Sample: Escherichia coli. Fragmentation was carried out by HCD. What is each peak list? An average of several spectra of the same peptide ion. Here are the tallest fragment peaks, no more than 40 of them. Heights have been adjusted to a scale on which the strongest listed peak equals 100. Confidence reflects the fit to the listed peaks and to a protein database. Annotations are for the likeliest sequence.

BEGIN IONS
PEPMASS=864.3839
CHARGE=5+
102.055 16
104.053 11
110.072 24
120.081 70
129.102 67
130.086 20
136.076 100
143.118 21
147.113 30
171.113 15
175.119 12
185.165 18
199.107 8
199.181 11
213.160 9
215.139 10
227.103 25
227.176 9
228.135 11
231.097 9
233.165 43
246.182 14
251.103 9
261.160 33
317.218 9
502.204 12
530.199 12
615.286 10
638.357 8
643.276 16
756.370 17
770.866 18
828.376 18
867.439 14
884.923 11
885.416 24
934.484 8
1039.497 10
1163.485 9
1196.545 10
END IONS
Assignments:
- 136.076: Imm-Y
- 120.081: Imm-F
- 129.102: y1-H2O
- 233.165: internal-FI-CO
- 261.160: internal-FI
- 147.113: y1
- 885.416: b7
- 110.072: Imm-H
- 143.118: internal-AV-CO
- 130.086: y1-NH3
- 770.866: y13++
- 828.376: y14++
- 756.370: b6
- 643.276: b5
- 102.055: Imm-E
- 171.113: internal-AV
- 246.182: y2
- 502.204: a4
- 530.199: b4
- 884.923: y15++
- 104.053: Imm-M
- 199.181: internal-LL-CO
- 615.286: a5
- 1196.545: y20++
- 227.176: internal-LL
- 317.218: y3
- 231.097: internal-TE
- 251.103: a2
- 1163.485: b9
- 638.357: y6
Suggested sequence: YDNHLLEDYTEEEFKQ[Deamidated]MDTFIDHDRDMTFSYAAVK
Assignment confidence: strong, 90%
Elemental formula: C191H273N45O66S2
Matched intensity: 84%
Bond coverage: 13 of 34
Protein's organism: Escherichia coli